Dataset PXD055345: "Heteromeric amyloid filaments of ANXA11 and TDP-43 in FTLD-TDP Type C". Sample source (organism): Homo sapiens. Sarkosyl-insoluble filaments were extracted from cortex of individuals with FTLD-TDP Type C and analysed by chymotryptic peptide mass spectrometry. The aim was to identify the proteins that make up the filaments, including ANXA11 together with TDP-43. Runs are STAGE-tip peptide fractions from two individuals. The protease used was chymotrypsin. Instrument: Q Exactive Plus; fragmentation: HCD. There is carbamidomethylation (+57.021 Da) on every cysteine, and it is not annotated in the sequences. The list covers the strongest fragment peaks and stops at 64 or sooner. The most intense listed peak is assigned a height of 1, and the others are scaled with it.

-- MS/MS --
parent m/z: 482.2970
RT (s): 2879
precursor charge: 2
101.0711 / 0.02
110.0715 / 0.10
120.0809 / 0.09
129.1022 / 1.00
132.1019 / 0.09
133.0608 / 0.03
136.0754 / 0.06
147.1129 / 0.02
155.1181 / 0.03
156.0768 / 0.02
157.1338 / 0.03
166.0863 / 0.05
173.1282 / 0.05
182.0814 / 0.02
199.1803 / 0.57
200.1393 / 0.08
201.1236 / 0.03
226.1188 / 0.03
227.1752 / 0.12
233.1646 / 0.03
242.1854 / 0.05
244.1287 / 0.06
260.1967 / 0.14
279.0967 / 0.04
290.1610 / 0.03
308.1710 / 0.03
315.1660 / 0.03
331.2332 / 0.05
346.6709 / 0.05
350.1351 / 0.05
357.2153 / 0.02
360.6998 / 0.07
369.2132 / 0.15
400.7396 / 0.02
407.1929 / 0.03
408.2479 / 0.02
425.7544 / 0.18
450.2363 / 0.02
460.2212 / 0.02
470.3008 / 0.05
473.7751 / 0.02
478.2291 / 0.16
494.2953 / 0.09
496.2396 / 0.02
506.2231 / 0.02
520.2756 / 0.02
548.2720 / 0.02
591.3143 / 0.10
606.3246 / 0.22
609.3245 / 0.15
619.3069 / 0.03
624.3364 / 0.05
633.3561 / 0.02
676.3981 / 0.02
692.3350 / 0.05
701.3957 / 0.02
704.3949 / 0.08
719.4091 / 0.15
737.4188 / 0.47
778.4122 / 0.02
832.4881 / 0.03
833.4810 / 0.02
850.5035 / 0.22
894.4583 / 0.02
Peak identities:
132.1019: y1 +L
260.1967: y2 +K
331.2332: y3 +A
494.2953: y4 +Y
609.3245: y5 +D
737.4188: y6 +K
369.2132: y6²⁺
850.5035: y7 +L
425.7544: y7²⁺
227.1752: b2 +IL
470.3008: b4 +KD
633.3561: b5 +Y
704.3949: b6 +A
832.4881: b7 +K
242.1854: y2-H2O
591.3143: y5-H2O
719.4091: y6-H2O
360.6998: y6-NH3²⁺
833.4810: y7-NH3
199.1803: a2
676.3981: a6
200.1393: internal AK
244.1287: internal KD
279.0967: internal DY
350.1351: internal DYA
357.2153: internal LKD
407.1929: internal KDY
478.2291: internal KDYA
520.2756: internal LKDY
136.0754: immonium Y
Sequence: ILKDYAKL, 95% / LLKDYAKL, 5%
Leucine and isoleucine cannot be told apart here.
Modified residues: none | Elemental formula: C46H78N10O12 | Share of listed intensity explained: 59% | Backbone bonds with an ion: 7 of 7 | Stretches of unproven order: none